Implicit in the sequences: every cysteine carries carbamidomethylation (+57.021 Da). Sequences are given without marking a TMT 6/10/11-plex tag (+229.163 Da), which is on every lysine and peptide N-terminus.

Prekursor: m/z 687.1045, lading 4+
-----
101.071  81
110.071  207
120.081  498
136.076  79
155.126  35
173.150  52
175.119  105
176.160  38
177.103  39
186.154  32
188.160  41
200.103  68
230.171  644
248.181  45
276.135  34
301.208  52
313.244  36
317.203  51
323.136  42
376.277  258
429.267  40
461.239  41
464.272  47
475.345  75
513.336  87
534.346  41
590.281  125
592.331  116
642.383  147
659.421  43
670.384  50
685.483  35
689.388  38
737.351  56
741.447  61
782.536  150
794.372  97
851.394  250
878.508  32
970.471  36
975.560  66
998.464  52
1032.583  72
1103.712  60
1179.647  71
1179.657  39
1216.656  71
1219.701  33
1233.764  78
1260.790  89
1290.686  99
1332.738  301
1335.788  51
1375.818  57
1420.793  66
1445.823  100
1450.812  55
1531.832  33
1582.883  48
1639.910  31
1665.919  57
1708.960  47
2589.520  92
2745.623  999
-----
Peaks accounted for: {"y1 +K": 376.28, "y2 +H": 513.34, "y3 +E": 642.38, "y4 +V": 741.45, "y5 +H": 878.51, "y6 +P": 975.56, "y7 +G": 1032.58, "y8 +F": 1179.65, "y10 +IQ": 1420.79, "b1 +A": 301.21, "b2 +C": 461.24, "b3 +E": 590.28, "b4 +F": 737.35, "b5 +G": 794.37, "b6 +G": 851.39, "b7 +F": 998.46, "y9-NH3": 1290.69, "y11-NH3": 1531.83, "a7": 970.47, "Imm-Q": 101.07, "Imm-H": 110.07, "Imm-F": 120.08, "whole tag": 230.17}
Assignment: ACEFGGFQAQIQFGPHVEHK [very high]
Modifications: only the fixed ones
Calculated mass: 2744.3899 Da
Precursor mass error: -0.4 ppm
Species: Homo sapiens
Neutral mass: 2744.389 Da
Stretches of unproven order: Q8-Q10, I11-Q12

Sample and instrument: Material from Homo sapiens was analysed. Sample conditions: strain: iPSC line with NKX2-1 GFP and SFTPC tdTomato reporters; material: iPSC-derived alveolar epithelial type 2 cells; genotype: doxycycline-inducible KRAS G12D in AAVS1; extract: whole proteome; tmt mix: doxycycline vs vehicle. The protease here was trypsin. The spectra were recorded on Q Exactive HF-X. Charge deconvolution was applied to those fragments whose charge was readable.